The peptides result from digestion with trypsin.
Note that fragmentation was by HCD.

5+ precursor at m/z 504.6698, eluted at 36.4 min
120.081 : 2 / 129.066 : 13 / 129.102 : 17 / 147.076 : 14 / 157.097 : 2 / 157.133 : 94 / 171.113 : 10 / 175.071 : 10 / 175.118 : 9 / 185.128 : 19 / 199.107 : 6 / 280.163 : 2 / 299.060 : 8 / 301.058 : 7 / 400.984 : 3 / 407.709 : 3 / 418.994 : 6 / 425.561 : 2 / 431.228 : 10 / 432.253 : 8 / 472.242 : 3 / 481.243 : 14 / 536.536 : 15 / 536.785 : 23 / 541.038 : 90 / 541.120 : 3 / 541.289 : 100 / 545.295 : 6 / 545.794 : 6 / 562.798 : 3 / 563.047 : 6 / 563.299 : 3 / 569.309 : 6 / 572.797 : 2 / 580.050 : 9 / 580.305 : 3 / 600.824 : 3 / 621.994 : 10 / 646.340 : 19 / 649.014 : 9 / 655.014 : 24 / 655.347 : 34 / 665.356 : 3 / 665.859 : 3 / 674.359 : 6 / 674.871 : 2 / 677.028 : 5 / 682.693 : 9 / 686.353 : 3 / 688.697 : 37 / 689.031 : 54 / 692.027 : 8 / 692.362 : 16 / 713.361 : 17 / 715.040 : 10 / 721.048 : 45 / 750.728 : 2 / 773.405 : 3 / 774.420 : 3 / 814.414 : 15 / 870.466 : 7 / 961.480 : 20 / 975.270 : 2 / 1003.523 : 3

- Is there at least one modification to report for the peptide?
  Negative.

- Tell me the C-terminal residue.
  That is arginine (R).

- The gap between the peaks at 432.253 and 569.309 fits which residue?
  Gap of 137.056 observed, consistent with residue mass 137.059 for histidine (H).

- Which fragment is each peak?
    120.08 immonium F
  147.08 internal SS-CO
  157.13 a2
  171.11 internal PT-CO
  175.07 internal SS
  175.12 y1
  185.13 b2
  199.11 internal PT
  407.71 y7(2+)
  431.23 y11(3+)
  432.25 y3
  472.24 y8-H2O(2+)
  481.24 y8(2+)
  536.79 y9-NH3(2+)
  545.30 y9(2+)
  545.79 y9(2+) iso1
  569.31 y4
  621.99 b18(3+)
  646.34 y11(2+)
  655.01 y17(3+)
  655.35 y17(3+) iso1
  665.36 b13(2+)
  665.86 b13(2+) iso1
  688.70 y18(3+)
  689.03 y18(3+) iso1
  713.36 y6
  721.05 y19(3+)
  814.41 y7
  961.48 y8

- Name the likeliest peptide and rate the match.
  #1 AISSPTVSRLTDTTKFTGSHKER (almost certain)

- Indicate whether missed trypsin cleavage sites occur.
  Missed sites: 3, after R9, K15 and K21.

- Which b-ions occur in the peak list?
  b2, b13 and b18.

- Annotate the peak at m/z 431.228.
  At m/z 431.228: y11(3+), corresponding to the last 11 residues (TTKFTGSHKER), charge 3+.

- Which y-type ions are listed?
  y1, y3, y4, y6, y7, y8, y9, y11, y17, y18 and y19.